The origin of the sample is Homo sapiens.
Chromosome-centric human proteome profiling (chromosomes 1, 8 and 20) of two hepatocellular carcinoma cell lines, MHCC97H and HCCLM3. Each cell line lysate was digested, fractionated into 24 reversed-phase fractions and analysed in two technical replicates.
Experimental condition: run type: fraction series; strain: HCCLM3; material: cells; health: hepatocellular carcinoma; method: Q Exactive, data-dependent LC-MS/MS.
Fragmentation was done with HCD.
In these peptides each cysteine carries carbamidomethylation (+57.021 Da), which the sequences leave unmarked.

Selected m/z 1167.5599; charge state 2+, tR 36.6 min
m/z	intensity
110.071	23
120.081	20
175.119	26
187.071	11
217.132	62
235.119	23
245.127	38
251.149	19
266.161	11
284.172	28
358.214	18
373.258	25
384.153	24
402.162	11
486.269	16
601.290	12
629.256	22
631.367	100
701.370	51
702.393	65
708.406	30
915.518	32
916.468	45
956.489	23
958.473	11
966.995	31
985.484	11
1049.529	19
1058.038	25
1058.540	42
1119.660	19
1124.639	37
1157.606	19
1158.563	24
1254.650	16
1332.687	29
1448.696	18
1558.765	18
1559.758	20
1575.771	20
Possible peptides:
1) QSGEPFLQDGSCINVAPHLHK | strong
Modifications: only the fixed ones | Elemental formula: C101H156N30O32S | Mass error: -7.3 ppm | Explained intensity: 47% | Backbone bonds with an ion: 6 of 20 | Protein match: Lysine-specific demethylase 3B (KDM3B, Q7LBC6) | Location: 893-913 | Protein's organism: Homo sapiens
Peaks accounted for:
H immonium: 110.07
F immonium: 120.08
internal-GE: 187.07
internal-PH: 235.12
a3: 245.13
internal-HL: 251.15
y2-H2O: 266.16
y2: 284.17
internal-PFL: 358.21
b4-H2O: 384.15
b4: 402.16
internal-PFLQ: 486.27
b6-NH3: 629.26
y5: 631.37
y8: 915.52
y17-NH3++: 958.47
y17++: 967.00
precursor-H2O++: 1158.56
y12: 1332.69
y14: 1575.77